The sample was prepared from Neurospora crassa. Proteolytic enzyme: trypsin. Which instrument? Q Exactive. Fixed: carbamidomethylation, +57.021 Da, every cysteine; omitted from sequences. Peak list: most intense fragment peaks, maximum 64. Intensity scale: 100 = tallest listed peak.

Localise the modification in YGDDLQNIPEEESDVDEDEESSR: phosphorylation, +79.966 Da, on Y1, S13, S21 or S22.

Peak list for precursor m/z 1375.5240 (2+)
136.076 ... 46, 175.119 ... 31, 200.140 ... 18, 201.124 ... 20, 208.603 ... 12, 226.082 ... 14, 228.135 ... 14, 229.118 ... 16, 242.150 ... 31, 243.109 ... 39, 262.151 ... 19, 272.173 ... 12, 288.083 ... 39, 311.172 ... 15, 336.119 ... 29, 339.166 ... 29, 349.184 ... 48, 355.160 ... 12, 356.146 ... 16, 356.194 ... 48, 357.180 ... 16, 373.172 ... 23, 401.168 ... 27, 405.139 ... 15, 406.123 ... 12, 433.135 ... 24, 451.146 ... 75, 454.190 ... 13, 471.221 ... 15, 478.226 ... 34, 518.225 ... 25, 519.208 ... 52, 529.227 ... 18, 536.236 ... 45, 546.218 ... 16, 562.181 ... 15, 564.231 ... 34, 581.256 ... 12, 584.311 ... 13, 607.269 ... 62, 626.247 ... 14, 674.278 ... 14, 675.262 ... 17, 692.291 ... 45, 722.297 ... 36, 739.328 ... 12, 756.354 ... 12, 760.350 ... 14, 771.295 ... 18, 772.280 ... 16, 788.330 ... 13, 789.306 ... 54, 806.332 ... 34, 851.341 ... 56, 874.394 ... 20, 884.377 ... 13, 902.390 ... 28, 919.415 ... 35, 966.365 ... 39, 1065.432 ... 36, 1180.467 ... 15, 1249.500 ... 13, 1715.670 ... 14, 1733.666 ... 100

S13 accounts for y3+ at 349.184, y5+ at 607.269 and y7+ at 851.341, which S21 cannot do. A modification at S13 accounts for y3+ at 349.184, y5+ at 607.269 and y7+ at 851.341, whereas one at S22 does not. On the basis of b4+ at 451.146, b6+ at 692.291 and b8+ at 919.415, the site that fits is S13, not Y1. The modification is located at S13, i.e. YGDDLQNIPEEES[Phospho]DVDEDEESSR.

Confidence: high, 99%
Assigned peaks: {"immonium Y": 136.076, "y1+": 175.119, "int. NI-CO": 200.140, "int. DL-CO": 201.124, "int. NI": 228.135, "int. DL": 229.118, "int. LQ": 242.150, "int. QN": 243.109, "y2+": 262.151, "int. GDD": 288.083, "b3+": 336.119, "y3+": 349.184, "int. PEE": 356.146, "int. LQN": 356.194, "int. DLQ": 357.180, "int. GDDL": 401.168, "b4-H2O+": 433.135, "b4+": 451.146, "int. DLQN": 471.221, "y4+": 478.226, "a5+": 536.236, "b5-H2O+": 546.218, "b5+": 564.231, "y5+": 607.269, "b6-H2O+": 674.278, "b6-NH3+": 675.262, "b6+": 692.291, "y6+": 722.297, "b7-NH3+": 789.306, "b7+": 806.332, "y7+": 851.341, "b8-NH3+": 902.390, "b8+": 919.415, "y8+": 966.365, "y9+": 1065.432, "y10+": 1180.467, "y15-H3PO4+": 1733.666}